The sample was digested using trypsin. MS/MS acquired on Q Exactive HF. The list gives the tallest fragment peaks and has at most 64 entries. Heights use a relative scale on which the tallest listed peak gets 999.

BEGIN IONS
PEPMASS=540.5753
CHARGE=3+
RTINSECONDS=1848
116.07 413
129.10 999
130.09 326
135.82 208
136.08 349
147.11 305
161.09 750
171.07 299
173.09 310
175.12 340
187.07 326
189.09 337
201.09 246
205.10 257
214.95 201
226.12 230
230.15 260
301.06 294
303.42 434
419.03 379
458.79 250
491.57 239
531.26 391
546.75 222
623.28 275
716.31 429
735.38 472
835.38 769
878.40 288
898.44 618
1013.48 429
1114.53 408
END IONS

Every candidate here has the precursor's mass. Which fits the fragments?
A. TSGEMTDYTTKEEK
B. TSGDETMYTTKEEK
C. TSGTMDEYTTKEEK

Candidate A: TSGEMTDYTTKEEK.

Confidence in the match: confident, 99%
Assigned peaks: y1-H2O (129.10), a2 (161.09), y7 (898.44), y6 (735.38), y12++ (716.31), y8 (1013.48), y9 (1114.53), imm Y (136.08), b2 (189.09), y1-NH3 (130.09), GE internal (187.07), y1 (147.11), b2-H2O (171.07), y10++ (623.28), TK internal (230.15)